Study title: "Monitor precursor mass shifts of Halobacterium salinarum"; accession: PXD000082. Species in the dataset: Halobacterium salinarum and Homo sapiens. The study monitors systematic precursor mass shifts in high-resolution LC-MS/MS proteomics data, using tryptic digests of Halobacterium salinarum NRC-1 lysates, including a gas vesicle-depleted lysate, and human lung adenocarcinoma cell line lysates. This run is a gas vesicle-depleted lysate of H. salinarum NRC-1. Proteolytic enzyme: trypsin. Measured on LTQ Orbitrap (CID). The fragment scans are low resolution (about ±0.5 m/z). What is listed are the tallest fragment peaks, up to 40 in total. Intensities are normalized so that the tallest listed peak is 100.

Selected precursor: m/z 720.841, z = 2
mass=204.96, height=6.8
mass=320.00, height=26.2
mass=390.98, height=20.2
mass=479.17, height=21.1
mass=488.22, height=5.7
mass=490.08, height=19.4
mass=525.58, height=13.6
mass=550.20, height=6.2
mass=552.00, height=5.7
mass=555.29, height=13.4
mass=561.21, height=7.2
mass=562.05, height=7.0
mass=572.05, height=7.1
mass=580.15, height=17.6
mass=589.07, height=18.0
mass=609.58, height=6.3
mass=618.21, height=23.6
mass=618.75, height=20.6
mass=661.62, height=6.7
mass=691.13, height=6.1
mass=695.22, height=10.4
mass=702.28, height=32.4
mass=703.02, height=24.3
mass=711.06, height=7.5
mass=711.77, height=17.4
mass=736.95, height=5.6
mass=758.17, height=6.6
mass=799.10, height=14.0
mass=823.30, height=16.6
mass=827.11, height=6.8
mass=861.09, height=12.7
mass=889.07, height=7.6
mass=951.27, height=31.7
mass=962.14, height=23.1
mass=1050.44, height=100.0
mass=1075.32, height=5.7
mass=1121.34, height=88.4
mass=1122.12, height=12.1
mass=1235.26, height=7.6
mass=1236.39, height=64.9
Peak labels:
- 204.96: y(1)+
- 320.00: y(2)+
- 390.98: y(3)+
- 490.08: y(4)+
- 618.21: y(5)+
- 861.09: y(7)+
- 962.14: y(8)+
- 1075.32: y(9)+
- 479.17: b(4)+
- 580.15: b(5)+
- 695.22: b(6)+
- 823.30: b(7)+
- 951.27: b(8)+
- 1050.44: b(9)+
- 525.58: b(9)++
- 1121.34: b(10)+
- 561.21: b(10)++
- 1236.39: b(11)+
- 618.75: b(11)++
- 711.77: parent-H2O++
Sequence: HDLLTDQQVADW
Match confidence: high
Theoretical neutral mass: 1439.6681 Da
Backbone bonds with an ion: 9 of 11
From protein: Metal-dependent carboxypeptidase (cxp, Q9HMB7)
Protein's organism: Halobacterium salinarum
Cleavage: one end was not made by the enzyme
Order not fixed by the main ion series: H1-L3